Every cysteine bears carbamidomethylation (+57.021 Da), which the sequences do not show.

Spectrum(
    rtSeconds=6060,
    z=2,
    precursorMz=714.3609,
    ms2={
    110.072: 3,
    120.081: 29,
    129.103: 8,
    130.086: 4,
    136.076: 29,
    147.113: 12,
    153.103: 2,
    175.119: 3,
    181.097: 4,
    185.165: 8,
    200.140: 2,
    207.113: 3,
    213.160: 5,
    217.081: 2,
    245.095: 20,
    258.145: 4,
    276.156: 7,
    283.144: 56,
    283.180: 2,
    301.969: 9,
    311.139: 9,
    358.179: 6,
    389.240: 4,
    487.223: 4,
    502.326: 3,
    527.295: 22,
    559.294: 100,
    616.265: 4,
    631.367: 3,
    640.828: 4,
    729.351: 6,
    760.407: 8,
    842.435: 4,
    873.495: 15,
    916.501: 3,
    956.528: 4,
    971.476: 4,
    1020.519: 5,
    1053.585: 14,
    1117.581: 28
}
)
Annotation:
559.29 y(9) 2+
283.14 a(2)
136.08 Imm-Y
120.08 Imm-F
1117.58 y(9)
527.30 y(9)-CH4SO 2+
245.10 int. PM[Oxidation]
873.50 y(7)
1053.59 y(9)-CH4SO
147.11 y(1)
311.14 b(2)
129.10 y(1)-H2O
760.41 y(6)
276.16 y(2)
358.18 int. PM[Oxidation]I
729.35 int. PM[Oxidation]IEEL
130.09 y(1)-NH3
258.15 y(2)-H2O
640.83 y(10) 2+
616.27 int. PM[Oxidation]IEE
389.24 y(3)
487.22 int. PM[Oxidation]IE
956.53 y(8)-CH4SO
502.33 y(4)
631.37 y(5)
Rank 1: FYPM[Oxidation]IEELIEK
Confidence: low
Next best: FYPM[Oxidation]IEELLEK (very low)
Leucine and isoleucine cannot be told apart here.
Measured neutral mass: 1426.707 Da

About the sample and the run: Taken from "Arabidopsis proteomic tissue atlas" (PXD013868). Taxon: Arabidopsis thaliana. Sample details: strain: Columbia-0; genotype: wild type. Cleavage enzyme: trypsin. Fragment spectra were generated by HCD and measured on Q Exactive HF.